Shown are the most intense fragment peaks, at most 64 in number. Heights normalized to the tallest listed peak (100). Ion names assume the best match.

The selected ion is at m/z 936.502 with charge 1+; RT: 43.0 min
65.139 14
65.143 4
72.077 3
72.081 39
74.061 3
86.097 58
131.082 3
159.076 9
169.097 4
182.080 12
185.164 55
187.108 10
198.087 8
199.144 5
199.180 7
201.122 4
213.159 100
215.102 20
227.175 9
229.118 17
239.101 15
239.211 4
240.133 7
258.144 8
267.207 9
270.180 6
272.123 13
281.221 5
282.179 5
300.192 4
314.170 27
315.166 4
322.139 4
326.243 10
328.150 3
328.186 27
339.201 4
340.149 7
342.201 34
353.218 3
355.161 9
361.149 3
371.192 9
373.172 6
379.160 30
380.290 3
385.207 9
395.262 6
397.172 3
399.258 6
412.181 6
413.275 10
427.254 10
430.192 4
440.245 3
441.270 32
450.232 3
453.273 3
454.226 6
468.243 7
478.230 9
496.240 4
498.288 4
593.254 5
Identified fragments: 72.08 -> imm(V) | 74.06 -> imm(T) | 86.10 -> imm(L/I) | 131.08 -> internal-GT-CO | 159.08 -> internal-GT | 182.08 -> y1 | 185.16 -> a2 | 187.11 -> internal-DV-CO | 199.18 -> internal-LI-CO | 201.12 -> internal-ID-CO | 213.16 -> b2 | 215.10 -> internal-DV | 227.18 -> internal-LI | 229.12 -> internal-ID | 239.10 -> y2 | 240.13 -> internal-VGT-H2O | 258.14 -> internal-VGT | 272.12 -> internal-DVG | 315.17 -> internal-VGTG | 322.14 -> y3-H2O | 326.24 -> b3 | 328.19 -> internal-IDV | 340.15 -> y3 | 342.20 -> internal-LID | 373.17 -> internal-DVGT | 379.16 -> y4-H2O | 385.21 -> internal-IDVG | 397.17 -> y4 | 413.28 -> a4 | 441.27 -> b4 | 478.23 -> y5-H2O | 496.24 -> y5 | 593.25 -> y6-H2O
Best hit: VLIDVGTGY
ID confidence: very strong
Alternative assignments: none in contention
Modified residues: none | Elemental formula: C43H69N9O14 | Share of listed intensity explained: 75% | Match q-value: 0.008 | Stretches of unproven order: V1-L2

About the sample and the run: Organism: Homo sapiens. The workflow contained no protease digestion step. The measurements were made on Q Exactive HF.